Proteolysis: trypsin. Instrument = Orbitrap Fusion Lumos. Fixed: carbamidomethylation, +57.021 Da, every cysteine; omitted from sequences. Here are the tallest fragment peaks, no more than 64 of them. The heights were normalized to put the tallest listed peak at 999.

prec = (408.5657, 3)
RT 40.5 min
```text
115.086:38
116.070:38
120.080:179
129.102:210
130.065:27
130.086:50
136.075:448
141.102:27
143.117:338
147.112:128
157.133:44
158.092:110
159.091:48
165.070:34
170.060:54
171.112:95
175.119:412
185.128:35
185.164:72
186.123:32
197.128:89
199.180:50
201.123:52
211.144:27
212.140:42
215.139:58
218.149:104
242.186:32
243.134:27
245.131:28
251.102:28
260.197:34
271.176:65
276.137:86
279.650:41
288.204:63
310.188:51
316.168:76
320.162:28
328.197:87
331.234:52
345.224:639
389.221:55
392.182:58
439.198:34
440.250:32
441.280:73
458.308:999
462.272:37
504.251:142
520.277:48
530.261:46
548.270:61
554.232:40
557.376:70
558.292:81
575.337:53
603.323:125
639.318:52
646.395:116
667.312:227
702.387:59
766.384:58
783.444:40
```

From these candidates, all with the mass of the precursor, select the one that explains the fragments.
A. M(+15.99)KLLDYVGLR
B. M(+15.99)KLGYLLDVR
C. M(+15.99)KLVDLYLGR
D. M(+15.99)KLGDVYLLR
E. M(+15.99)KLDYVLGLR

M(+15.99)KLDYVLGLR, candidate E.

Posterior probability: 99%
Peaks accounted for: 136.08 is Y immonium, 143.12 is int. LG-CO, 158.09 is y1-NH3, 171.11 is int. LG, 175.12 is y1, 212.14 is b2-CH4SO, 242.19 is int. KL, 271.18 is y2-NH3, 276.14 is b2, 288.20 is y2, 328.20 is y3-NH3, 345.22 is y3, 389.22 is b3, 392.18 is int. LDY, 440.25 is b4-CH4SO, 441.28 is y4-NH3, 458.31 is y4, 504.25 is b4, 520.28 is int. KLDY, 557.38 is y5, 639.32 is a5, 667.31 is b5, 766.38 is b6